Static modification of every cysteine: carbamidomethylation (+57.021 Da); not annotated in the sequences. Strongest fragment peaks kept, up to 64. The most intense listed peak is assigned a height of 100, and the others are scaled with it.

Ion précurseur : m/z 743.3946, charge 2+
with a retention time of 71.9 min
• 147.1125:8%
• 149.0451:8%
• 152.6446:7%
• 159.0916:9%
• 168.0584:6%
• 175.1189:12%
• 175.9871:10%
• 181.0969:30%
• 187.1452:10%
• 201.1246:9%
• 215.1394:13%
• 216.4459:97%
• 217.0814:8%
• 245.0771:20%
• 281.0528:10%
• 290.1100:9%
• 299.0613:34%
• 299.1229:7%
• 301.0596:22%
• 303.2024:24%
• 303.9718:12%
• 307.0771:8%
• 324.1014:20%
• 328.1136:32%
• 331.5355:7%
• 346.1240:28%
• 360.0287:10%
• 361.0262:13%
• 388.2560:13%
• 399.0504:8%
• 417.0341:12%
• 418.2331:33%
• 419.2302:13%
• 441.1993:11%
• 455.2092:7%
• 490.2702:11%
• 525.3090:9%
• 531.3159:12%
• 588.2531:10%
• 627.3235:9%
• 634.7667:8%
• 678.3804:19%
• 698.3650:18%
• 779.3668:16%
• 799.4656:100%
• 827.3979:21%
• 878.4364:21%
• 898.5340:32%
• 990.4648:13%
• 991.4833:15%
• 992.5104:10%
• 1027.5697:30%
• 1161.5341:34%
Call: DETLEVPNSILQK - 99%
Mass error: +1.6 ppm | Cleavages seen: 7 of 12 | Order not shown by the fragments: D1-E2, P7-I10, L11-Q12
Explained peaks: y(1) (147.1125) | a(2) (217.0814) | b(2) (245.0771) | b(3)-H2O (328.1136) | b(3) (346.1240) | y(3) (388.2560) | b(4)-H2O (441.1993) | b(5) (588.2531) | y(7) (799.4656) | y(8) (898.5340) | y(9) (1027.5697)

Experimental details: The sample was sourced from Danio rerio. Study of the role of Bbs1/BBSome in zebrafish photoreceptor outer segment protein composition. Outer segments were mechanically isolated and sucrose-gradient enriched from adult (5 month) zygotic bbs1 mutants and wild-type sibling controls (4 pooled samples each) and analysed by label-free quantitative proteomics. Experimental condition: material: photoreceptor outer segments (retina); genotype: bbs1 knockout; time: adult, 5 months; extract: sucrose gradient enriched outer segments. Proteins were cut into peptides with trypsin. The instrument in this experiment was Q Exactive HF; ions were fragmented by HCD.